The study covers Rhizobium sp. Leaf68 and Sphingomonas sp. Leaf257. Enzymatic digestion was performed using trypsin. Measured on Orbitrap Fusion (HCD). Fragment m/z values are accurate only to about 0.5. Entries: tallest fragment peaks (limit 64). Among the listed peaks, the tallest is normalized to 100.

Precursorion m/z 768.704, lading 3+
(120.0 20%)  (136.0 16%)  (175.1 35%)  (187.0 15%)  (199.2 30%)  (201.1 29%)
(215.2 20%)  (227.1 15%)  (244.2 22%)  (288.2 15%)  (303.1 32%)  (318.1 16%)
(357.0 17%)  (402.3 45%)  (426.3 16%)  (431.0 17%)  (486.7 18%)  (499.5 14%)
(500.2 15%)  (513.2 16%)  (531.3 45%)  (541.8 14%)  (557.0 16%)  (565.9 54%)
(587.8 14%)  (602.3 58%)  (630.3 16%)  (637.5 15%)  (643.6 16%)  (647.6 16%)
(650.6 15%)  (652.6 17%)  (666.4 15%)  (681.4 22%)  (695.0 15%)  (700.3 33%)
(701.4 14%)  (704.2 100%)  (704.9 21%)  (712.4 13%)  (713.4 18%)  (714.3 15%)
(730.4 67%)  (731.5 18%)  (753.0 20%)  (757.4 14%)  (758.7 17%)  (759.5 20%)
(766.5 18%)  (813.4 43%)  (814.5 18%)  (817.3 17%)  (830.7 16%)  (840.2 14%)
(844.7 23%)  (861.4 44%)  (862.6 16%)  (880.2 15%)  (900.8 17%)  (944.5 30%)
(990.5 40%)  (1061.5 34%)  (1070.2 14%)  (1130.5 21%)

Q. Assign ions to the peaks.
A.
ion	m/z
y1	175.1
y2	303.1
y3	402.3
y4	531.3
y5	602.3
y6	730.4
y7	861.4
y8	990.5
y9	1061.5
y10(2+)	587.8
y11(2+)	652.6
b4	500.2
b6	700.3
b7	813.4
b8	944.5
b10	1130.5
b10(2+)	565.9
y6-H2O	712.4
b10-H2O(2+)	557.0
y6-NH3 or b13-H2O(2+)	713.4
b6+i	701.4
y6+i	731.5
b7+i	814.5
y7+i	862.6

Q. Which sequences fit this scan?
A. LRDDAELMGEIAEMQAEVQR (confidence 0.99)

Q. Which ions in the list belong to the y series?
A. y1, y2, y3, y4, y5, y6, y7, y8, y9, y10 and y11.

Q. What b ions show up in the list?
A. b4, b6, b7, b8 and b10.